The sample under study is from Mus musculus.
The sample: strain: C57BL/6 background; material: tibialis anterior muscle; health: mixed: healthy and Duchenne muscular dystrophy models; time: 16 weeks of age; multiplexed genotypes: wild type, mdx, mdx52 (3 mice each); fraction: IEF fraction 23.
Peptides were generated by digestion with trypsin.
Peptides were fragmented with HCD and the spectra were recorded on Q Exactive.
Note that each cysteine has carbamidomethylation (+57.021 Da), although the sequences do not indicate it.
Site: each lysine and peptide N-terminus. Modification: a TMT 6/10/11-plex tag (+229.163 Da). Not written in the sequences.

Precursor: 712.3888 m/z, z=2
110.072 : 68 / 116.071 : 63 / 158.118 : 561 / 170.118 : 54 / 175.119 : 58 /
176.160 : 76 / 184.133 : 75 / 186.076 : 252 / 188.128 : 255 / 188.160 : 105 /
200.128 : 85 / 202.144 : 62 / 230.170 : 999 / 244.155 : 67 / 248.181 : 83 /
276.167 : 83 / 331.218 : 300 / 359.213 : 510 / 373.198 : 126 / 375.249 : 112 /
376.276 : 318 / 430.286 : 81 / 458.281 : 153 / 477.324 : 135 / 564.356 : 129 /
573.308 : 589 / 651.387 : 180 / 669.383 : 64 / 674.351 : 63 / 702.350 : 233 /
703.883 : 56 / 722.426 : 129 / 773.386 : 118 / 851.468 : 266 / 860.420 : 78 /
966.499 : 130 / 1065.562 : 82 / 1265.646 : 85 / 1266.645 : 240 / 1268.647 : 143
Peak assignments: 230.170 cleaved tag, 331.218 a1+, 359.213 b1+, 376.276 y1+, 430.286 a2+, 458.281 b2+, 477.324 y2+, 564.356 y3+, 573.308 b3+, 651.387 y4+, 702.350 b4+, 722.426 y5+, 773.386 b5+, 851.468 y6+, 860.420 b6+, 966.499 y7+, 1065.562 y8+
Potential peptides:
#1 EVDEASSTK [0.99]
Modified residues: only the fixed ones
Calculated monoisotopic mass: 1422.7608 Da
Explained intensity: 61%
Observed mass: 1422.763 Da
Order taken from the database: none